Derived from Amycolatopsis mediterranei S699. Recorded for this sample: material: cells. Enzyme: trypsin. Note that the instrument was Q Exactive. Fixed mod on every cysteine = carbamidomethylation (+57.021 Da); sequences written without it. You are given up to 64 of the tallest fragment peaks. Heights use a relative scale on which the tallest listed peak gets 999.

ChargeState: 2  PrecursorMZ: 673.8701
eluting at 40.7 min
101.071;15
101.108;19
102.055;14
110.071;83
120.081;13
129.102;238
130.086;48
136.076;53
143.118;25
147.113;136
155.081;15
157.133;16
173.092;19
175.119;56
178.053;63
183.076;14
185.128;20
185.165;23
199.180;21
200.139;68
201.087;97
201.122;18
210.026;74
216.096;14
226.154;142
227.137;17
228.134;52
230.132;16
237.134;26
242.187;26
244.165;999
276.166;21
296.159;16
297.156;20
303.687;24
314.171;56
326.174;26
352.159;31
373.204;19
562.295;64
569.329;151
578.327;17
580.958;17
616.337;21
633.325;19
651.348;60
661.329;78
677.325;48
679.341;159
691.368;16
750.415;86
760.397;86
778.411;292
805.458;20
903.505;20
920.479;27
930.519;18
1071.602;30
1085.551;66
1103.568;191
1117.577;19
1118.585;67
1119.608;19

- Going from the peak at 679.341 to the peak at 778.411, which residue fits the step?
  The separation is 99.070, consistent with valine (V) at residue mass 99.068.

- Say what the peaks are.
  147.113: y1, 244.165: y2, 569.329: y5, 805.458: y7, 920.479: y8, 201.087: b2, 314.171: b3, 679.341: b6, 778.411: b7, 1103.568: b10, 129.102: y1-H2O, 130.086: y1-NH3, 226.154: y2-H2O, 227.137: y2-NH3, 183.076: b2-H2O, 296.159: b3-H2O, 661.329: b6-H2O, 760.397: b7-H2O, 102.055: a1, 173.092: a2, 651.348: a6, 750.415: a7, 157.133: internal AL-CO, 185.128: internal AL, 237.134: internal HV, 352.159: internal DHV, 101.108: immonium K, 110.071: immonium H

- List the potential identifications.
  1) EALLDHVPLDPK	99%